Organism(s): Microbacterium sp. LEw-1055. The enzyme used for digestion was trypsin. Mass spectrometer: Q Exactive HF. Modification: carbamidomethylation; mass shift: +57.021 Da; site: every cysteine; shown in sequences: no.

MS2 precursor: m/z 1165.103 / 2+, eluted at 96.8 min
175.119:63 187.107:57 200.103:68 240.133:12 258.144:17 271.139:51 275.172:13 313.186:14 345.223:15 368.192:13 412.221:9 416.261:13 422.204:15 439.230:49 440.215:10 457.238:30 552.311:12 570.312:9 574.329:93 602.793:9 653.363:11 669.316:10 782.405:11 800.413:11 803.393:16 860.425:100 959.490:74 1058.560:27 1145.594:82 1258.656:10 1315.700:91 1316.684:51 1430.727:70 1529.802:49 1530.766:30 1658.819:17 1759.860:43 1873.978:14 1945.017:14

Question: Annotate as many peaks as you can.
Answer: 175.119 = y1, 345.223 = y3, 416.261 = y4, 574.329 = y6, 803.393 = y9, 860.425 = y10, 959.490 = y11, 1058.560 = y12, 1145.594 = y13, 1258.656 = y14, 1315.700 = y15, 1430.727 = y16, 1529.802 = y17, 1658.819 = y18, 1759.860 = y19, 187.107 = b2, 258.144 = b3, 457.238 = b5, 800.413 = b8, 240.133 = b3-H2O, 368.192 = b4-H2O, 439.230 = b5-H2O, 440.215 = b5-NH3, 552.311 = b6-H2O, 653.363 = b7-H2O, 782.405 = b8-H2O, 200.103 = AQ internal, 271.139 = AQA internal, 313.186 = QAL internal

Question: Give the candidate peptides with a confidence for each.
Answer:
1) SVAQALTEVDGLSVVGGGDSAAAVR: 99%

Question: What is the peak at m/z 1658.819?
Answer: That peak, m/z 1658.819, is y18: the last 18 residues (EVDGLSVVGGGDSAAAVR), charge 1+.